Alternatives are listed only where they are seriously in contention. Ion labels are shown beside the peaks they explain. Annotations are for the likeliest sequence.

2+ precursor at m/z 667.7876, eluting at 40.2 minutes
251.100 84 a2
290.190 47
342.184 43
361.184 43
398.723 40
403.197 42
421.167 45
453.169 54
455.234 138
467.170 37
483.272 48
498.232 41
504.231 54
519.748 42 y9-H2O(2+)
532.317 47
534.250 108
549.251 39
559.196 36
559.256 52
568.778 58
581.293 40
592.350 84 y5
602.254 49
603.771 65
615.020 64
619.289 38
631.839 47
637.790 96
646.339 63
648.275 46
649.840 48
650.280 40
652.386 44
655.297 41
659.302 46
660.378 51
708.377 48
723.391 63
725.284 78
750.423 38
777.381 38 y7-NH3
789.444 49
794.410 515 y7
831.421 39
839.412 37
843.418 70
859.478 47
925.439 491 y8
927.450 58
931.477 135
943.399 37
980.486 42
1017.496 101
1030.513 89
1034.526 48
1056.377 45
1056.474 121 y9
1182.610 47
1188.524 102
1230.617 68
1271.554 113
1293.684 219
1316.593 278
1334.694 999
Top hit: DYMMSDFALNK
Posterior probability: 90%
PTMs: none
Molecular formula: C58H87N13O19S2
Theoretical neutral mass: 1333.5683 Da
Observed mass: 1333.561 Da
Order taken from the database: D1-Y2, S5-D6, F7-K11

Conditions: Organism of origin: Flavobacterium johnsoniae. For digestion, trypsin was used. The instrument was timsTOF Pro.